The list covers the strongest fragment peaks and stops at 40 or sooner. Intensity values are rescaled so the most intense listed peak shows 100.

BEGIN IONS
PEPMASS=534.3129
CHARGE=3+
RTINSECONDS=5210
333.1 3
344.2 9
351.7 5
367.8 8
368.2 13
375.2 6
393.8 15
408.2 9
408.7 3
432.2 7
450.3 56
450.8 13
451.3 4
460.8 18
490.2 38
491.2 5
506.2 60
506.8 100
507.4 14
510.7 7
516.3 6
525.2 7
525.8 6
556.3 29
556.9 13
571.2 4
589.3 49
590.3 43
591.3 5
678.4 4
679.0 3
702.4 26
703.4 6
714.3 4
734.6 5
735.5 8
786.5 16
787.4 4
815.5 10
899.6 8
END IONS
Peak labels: 344.2 -> b4²⁺, 351.7 -> y6²⁺, 375.2 -> y3, 393.8 -> b5²⁺, 408.2 -> y7²⁺, 450.3 -> b6²⁺, 490.2 -> y4, 491.2 -> y4 isotope, 506.2 -> y9²⁺, 556.3 -> b8²⁺, 571.2 -> y5-H2O, 589.3 -> y5, 678.4 -> b10²⁺, 702.4 -> y6, 703.4 -> y6 isotope, 786.5 -> b5, 787.4 -> b5 isotope, 815.5 -> y7, 899.6 -> b6
Peptide candidates:
1) [+304.2071]-DGIPVLLVDEAR, 99%
Modifications: a TMTpro tag on the N-terminus
Monoisotopic mass: 1599.9157 Da
Precursor mass error: +0.8 ppm
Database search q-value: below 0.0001
Order not fixed by the main ion series: D1-I3, A11-R12

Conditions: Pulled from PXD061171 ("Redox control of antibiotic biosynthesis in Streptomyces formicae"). This sample is of Streptomyces formicae origin. The sample: material: whole-cell biomass; medium: SFM agar; time: 5 days growth. The digesting enzyme was trypsin. Tandem mass spectra were obtained on Orbitrap Eclipse by means of CID fragmentation. Fragment m/z values are accurate only to about 0.5.